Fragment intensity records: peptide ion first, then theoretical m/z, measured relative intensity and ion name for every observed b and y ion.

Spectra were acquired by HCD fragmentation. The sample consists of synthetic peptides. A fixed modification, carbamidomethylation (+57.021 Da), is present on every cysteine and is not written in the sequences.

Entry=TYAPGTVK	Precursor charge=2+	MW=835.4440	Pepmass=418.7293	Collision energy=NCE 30
# m/z (Th)	intensity	ion
147.113	204	y1
246.181	54	y2
251.155	98	y5++
265.118	440	b2
336.155	43	b3
347.229	36	y3
404.250	66	y4
501.303	601	y5
572.340	999	y6
735.404	105	y7
END

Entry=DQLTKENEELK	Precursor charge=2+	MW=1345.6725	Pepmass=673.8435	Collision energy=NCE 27
# m/z (Th)	intensity	ion
147.113	328	y1
244.093	999	b2
260.197	505	y2
357.177	290	b3
358.185	26	b6++
389.239	112	y3
445.235	24	y7++
458.225	193	b4
479.727	8	b8++
495.759	77	y8++
518.282	48	y4
544.249	73	b9++
552.301	481	y9++
586.320	31	b5
600.791	7	b10++
616.330	734	y10++
632.325	161	y5
715.362	107	b6
761.368	355	y6
829.405	22	b7
889.463	354	y7
958.448	110	b8
990.510	746	y8
1087.490	315	b9
1103.594	376	y9
1200.574	152	b10
END

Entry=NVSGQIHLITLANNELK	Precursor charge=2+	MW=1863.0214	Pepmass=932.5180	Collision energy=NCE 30
# m/z (Th)	intensity	ion
147.113	173	y1
214.119	708	b2
260.197	401	y2
486.231	139	b5
599.315	463	b6
633.364	185	y11++
688.362	425	y6
736.374	481	b7
782.446	178	y14++
825.962	655	y15++
849.458	596	b8
902.494	919	y8
962.542	556	b9
1015.578	699	y9
1128.662	543	y10
1247.711	134	b12
1265.721	999	y11
END

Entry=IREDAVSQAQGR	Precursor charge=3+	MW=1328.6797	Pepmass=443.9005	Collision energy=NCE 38
# m/z (Th)	intensity	ion
175.119	452	y1
232.140	189	y2
360.199	202	y3
431.236	601	y4
466.233	60	y9++
514.262	999	b4
559.295	165	y5
585.299	985	b5
646.327	464	y6
684.367	237	b6
END

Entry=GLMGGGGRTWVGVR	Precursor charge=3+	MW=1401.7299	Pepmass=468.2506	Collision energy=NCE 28
# m/z (Th)	intensity	ion
171.113	69	b2
175.119	25	y1
274.187	2	y2
302.153	8	b3
331.209	9	y3
359.175	3	b4
359.206	2	y6++
430.277	7	y4
465.767	7	y8++
494.278	26	y9++
522.789	147	y10++
551.299	999	y11++
616.357	6	y5
616.819	734	y12++
717.404	8	y6
END

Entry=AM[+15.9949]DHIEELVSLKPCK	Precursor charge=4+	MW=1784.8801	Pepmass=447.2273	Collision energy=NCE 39
# m/z (Th)	intensity	ion
147.113	51	y1
202.602	16	y3++
219.080	12	b2
236.086	6	b4++
266.649	15	y4++
307.143	248	y2
323.191	8	y5++
334.107	16	b3
357.150	9	b6++
366.707	71	y6++
404.196	999	y3
416.241	31	y7++
421.671	12	b7++
471.166	82	b4
472.784	8	y8++
478.213	6	b8++
532.291	163	y4
584.250	27	b5
601.826	4	y10++
645.375	55	y5
713.292	34	b6
732.407	206	y6
820.395	29	b14++
831.476	56	y7
842.335	85	b7
944.560	11	y8
955.419	39	b8
1054.487	5	b9
1073.602	4	y9
END

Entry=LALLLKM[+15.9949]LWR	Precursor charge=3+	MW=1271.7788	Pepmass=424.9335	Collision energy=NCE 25
# m/z (Th)	intensity	ion
175.119	47	y1
185.128	296	b2
298.213	111	b3
361.198	46	y2
375.210	94	y5++
411.297	25	b4
431.752	266	y6++
456.801	28	b8++
474.282	39	y3
488.294	358	y7++
544.836	999	y8++
580.355	862	y9++
621.318	120	y4
749.413	113	y5
799.511	27	b7
862.497	104	y6
975.581	26	y7
END

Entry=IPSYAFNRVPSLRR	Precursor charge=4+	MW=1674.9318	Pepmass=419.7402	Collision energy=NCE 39
# m/z (Th)	intensity	ion
175.119	999	y1
211.144	20	b2
222.656	15	y3++
266.172	3	y4++
298.176	16	b3
314.698	84	y5++
331.220	13	y2
364.232	36	y6++
382.228	29	y9+++
405.907	106	y10+++
442.283	24	y7++
444.304	8	y3
460.262	237	y11+++
489.272	365	y12+++
499.304	40	y8++
521.623	21	y13+++
531.336	24	y4
572.839	125	y9++
608.357	288	y10++
628.389	91	y5
673.367	14	b12++
689.889	64	y11++
727.457	24	y6
733.405	113	y12++
END

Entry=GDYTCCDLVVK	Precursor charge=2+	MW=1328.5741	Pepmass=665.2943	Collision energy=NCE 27
# m/z (Th)	intensity	ion
147.113	282	y1
173.056	59	b2
246.181	351	y2
336.119	220	b3
345.250	170	y3
437.167	233	b4
447.215	162	y7++
458.334	102	y4
497.738	311	y8++
573.361	110	y5
579.270	350	y9++
597.197	32	b5
636.784	8	y10++
733.391	423	y6
757.228	12	b6
872.255	22	b7
893.422	999	y7
985.339	37	b8
994.470	698	y8
1084.407	55	b9
1157.533	74	y9
1183.476	30	b10
END

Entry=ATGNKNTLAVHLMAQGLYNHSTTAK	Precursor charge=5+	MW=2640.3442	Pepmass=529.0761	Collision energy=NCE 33
# m/z (Th)	intensity	ion
147.113	999	y1
173.092	593	b2
218.150	128	y2
322.672	266	y6++
379.693	178	y7++
420.245	152	y4
461.225	521	y8++
472.251	194	b5
507.277	735	y5
546.278	538	y10++
554.299	304	b11++
557.947	644	y15+++
586.294	228	b6
610.307	307	y11++
614.649	359	y17+++
644.336	509	y6
645.826	421	y12++
652.344	192	y18+++
676.361	427	b13++
687.342	562	b7
711.346	469	y13++
712.365	241	b20+++
758.379	591	y7
767.888	461	y14++
836.417	377	y15++
921.442	547	y8
1091.548	243	y10
END

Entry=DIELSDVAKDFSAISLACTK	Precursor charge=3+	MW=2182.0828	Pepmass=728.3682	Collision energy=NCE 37
# m/z (Th)	intensity	ion
147.113	171	y1
229.118	801	b2
248.160	256	y2
358.161	614	b3
408.191	520	y3
471.245	96	b4
479.228	564	y4
486.256	44	b9++
592.312	321	y5
670.848	83	y12++
673.304	47	b6
679.344	999	y6
706.366	42	y13++
755.900	34	y14++
772.372	37	b7
792.428	278	y7
843.409	35	b8
856.930	40	y16++
863.466	159	y8
913.472	40	y17++
950.498	209	y9
977.993	34	y18++
1034.535	57	y19++
1086.531	129	b10
1097.566	98	y10
1212.593	232	y11
1340.688	79	y12
1411.725	55	y13
END

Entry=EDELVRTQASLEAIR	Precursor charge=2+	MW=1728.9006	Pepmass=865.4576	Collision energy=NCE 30
# m/z (Th)	intensity	ion
175.119	263	y1
245.077	35	b2
359.240	163	y3
374.119	90	b3
487.203	45	b4
488.283	19	y4
572.825	18	y10++
586.272	14	b5
678.902	143	y12++
686.341	18	b12++
688.399	20	y6
721.860	14	b13++
742.373	34	b6
743.423	999	y13++
759.436	37	y7
800.936	136	y14++
887.495	75	y8
988.542	120	y9
1242.632	20	b11
1371.675	111	b12
1442.712	49	b13
1555.796	61	b14
END

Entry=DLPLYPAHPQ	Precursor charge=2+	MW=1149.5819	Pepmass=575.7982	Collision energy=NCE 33
# m/z (Th)	intensity	ion
147.076	209	y1
229.118	200	b2
244.129	615	y2
275.143	17	y5++
326.171	201	b3
356.674	38	y6++
381.188	187	y3
439.255	55	b4
452.225	38	y4
461.743	999	y8++
518.285	7	y9++
549.278	777	y5
602.318	10	b5
712.341	691	y6
825.425	177	y7
922.478	184	y8
END